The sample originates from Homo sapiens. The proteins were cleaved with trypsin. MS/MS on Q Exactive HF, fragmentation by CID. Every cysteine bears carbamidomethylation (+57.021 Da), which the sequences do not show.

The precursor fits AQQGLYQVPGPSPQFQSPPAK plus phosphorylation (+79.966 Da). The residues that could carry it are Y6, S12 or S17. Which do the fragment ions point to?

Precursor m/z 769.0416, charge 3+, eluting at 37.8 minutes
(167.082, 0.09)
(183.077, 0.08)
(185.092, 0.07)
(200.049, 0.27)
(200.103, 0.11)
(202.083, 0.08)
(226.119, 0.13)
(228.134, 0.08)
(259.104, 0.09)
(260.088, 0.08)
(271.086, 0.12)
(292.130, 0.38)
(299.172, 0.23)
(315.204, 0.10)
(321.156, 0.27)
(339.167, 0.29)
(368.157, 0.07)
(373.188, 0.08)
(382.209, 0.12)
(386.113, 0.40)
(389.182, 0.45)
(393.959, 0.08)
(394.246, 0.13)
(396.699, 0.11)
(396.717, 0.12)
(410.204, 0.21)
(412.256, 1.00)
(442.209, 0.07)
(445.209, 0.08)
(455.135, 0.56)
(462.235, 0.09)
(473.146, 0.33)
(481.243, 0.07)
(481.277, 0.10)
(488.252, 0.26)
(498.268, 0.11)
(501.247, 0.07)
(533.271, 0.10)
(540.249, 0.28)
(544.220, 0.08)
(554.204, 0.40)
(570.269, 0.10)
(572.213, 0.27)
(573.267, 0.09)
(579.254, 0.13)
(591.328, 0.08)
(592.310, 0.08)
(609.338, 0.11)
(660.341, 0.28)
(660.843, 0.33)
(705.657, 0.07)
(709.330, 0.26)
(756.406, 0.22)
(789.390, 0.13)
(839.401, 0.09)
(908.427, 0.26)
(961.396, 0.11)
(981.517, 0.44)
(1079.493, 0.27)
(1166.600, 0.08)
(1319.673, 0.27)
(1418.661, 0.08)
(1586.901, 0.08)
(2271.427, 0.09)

y9(2+) at 540.249, y5 at 579.254 and y9 at 1079.493 will fit S17 but will not fit S12. Take y9(2+) at 540.249, y13(2+) at 709.330 and y9 at 1079.493: this evidence fits S17 and not Y6. The modified residue is S17: AQQGLYQVPGPSPQFQS[Phospho]PPAK.

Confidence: secure
Annotated peaks: 315.204 -> y3, 412.256 -> y4, 579.254 -> y5, 1079.493 -> y9, 540.249 -> y9(2+), 709.330 -> y13(2+), 200.103 -> b2, 498.268 -> b5, 789.390 -> b7, 394.246 -> y4-18, 481.277 -> y5-98, 609.338 -> y6-98, 756.406 -> y7-98, 981.517 -> y9-98, 1319.673 -> y13-98, 660.341 -> y13-98(2+), 183.077 -> b2-17, 368.157 -> b4-17, 481.243 -> b5-17, 299.172 -> internal-QGL, 339.167 -> internal-PGPS, 373.188 -> internal-PQF, 382.209 -> internal-QVPG, 410.204 -> internal-PSPQ, 462.235 -> internal-QGLY, 488.252 -> internal-YQVP, 501.247 -> internal-PQFQ, 660.843 -> y13-98(2+) isotope